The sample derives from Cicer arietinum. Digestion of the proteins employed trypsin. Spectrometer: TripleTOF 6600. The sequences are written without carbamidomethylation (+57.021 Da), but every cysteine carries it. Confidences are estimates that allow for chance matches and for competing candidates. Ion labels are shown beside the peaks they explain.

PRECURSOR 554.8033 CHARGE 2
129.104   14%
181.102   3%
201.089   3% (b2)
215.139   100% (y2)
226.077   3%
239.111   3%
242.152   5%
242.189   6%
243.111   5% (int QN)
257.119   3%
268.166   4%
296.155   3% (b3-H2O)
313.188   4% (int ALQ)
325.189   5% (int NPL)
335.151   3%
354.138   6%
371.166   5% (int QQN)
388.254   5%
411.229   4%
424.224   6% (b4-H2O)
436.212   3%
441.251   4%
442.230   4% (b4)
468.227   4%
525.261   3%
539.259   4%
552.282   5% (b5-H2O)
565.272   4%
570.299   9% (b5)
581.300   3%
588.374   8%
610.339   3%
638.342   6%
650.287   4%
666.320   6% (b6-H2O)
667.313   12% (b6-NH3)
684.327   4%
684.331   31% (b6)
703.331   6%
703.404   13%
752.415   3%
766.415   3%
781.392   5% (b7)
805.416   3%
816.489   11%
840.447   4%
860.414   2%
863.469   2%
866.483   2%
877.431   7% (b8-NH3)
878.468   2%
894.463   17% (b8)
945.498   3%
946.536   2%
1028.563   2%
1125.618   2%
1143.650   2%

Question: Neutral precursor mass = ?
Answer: Taking the proton mass 1.00728 off the m/z and then multiplying by 2 gives 1107.592 Da.

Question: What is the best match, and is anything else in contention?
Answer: EALQQNPLPV
Est. probability: 99%

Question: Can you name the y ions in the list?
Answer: y2.

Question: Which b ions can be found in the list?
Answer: b2, b4, b5, b6, b7 and b8.